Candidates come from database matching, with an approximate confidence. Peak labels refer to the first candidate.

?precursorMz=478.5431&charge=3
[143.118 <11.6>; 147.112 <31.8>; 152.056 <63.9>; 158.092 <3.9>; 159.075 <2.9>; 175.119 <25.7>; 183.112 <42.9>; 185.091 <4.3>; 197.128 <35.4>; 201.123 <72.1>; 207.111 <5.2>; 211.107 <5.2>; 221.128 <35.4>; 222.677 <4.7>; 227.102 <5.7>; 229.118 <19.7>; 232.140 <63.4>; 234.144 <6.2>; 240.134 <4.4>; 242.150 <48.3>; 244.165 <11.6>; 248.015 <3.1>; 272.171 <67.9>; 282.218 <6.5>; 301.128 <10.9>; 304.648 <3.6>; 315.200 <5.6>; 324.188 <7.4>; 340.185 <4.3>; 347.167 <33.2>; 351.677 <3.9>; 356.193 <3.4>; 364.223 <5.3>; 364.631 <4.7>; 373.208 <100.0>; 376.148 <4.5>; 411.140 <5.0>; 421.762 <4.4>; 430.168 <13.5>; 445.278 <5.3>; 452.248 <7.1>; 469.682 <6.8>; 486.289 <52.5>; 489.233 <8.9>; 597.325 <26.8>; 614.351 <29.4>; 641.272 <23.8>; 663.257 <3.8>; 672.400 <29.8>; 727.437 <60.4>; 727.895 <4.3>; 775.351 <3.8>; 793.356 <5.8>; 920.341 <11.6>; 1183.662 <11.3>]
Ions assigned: 175.119 (y1) | 232.140 (y2) | 347.167 (y3) | 641.272 (y5) | 301.128 (b2) | 430.168 (b3) | 793.356 (b6) | 158.092 (y1-NH3)
Match: YHEYSLYMDGR (99%)
Molecular formula: C64H88N16O20S | Precursor mass error: -0.5 ppm | Cleavages seen: 6 of 10 | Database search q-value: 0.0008 | Precursor neutral mass: 1432.607 Da | Order taken from the database: Y1-H2, Y4-L6, Y7-M8

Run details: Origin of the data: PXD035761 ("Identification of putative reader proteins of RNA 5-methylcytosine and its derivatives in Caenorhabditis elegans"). The sample under study is from Caenorhabditis elegans. Conditions of this sample: material: whole worm lysate, RNA bait pulldown; time: gravid adult; medium: NGM plates with E. coli HB101. Peptides were produced with trypsin as the protease. Measured on Q Exactive. Peaks come from MaxQuant's processed lists, in which most multiply charged fragments are given as 1+.